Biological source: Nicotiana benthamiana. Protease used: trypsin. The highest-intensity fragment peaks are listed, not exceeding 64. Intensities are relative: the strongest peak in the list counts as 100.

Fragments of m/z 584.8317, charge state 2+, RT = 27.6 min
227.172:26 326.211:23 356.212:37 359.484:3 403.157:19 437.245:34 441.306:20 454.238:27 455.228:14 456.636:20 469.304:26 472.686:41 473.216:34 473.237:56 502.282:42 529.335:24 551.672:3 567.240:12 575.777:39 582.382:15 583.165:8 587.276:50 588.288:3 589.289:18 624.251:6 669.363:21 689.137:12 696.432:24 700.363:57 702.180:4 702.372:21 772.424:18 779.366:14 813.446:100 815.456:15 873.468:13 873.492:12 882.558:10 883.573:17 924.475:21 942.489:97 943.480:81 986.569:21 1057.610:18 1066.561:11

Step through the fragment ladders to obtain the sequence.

The precursor at m/z 584.8317, charge 2+, has a neutral mass of 1167.649 Da.

y series, C-terminal residue first, counted from water plus a proton (19.018):
y? 473.237: +454.219 = a gap, left open
y? 587.276: +114.039 = N
y? 700.363: +113.087 = L/I
y? 813.446: +113.083 = L/I
y? 942.489: +129.043 = E
MH+ - last y ion: 226.17 = a gap consistent with L/I + L/I

b series, reading in from the N-terminus, initial value a proton (1.007):
b2 227.172: +226.165 = a gap consistent with L/I + L/I
b3 356.212: +129.040 = E
b4 469.304: +113.092 = L/I
b5 582.382: +113.078 = L/I
b6 696.432: +114.050 = N
From the last b ion up to MH+ less water: 454.21 = a gap, left open

Result: {226.165}ELLN{454.219}, incomplete where a mass is shown. L stands for leucine or isoleucine, which have the same mass.

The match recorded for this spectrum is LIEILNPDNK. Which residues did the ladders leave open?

LI accounts for the 226.165 gap (calc. 226.168).
PDNK accounts for the 454.219 gap (calc. 454.218).
Peptide mass: 1167.650 Da (calculated).

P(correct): 99%
Annotation: y4 = 473.237, y5 = 587.276, y6 = 700.363, y7 = 813.446, y8 = 942.489, b2 = 227.172, b3 = 356.212, b4 = 469.304, b5 = 582.382, b6 = 696.432, y4-18 = 455.228, y8-18 = 924.475, a4 = 441.306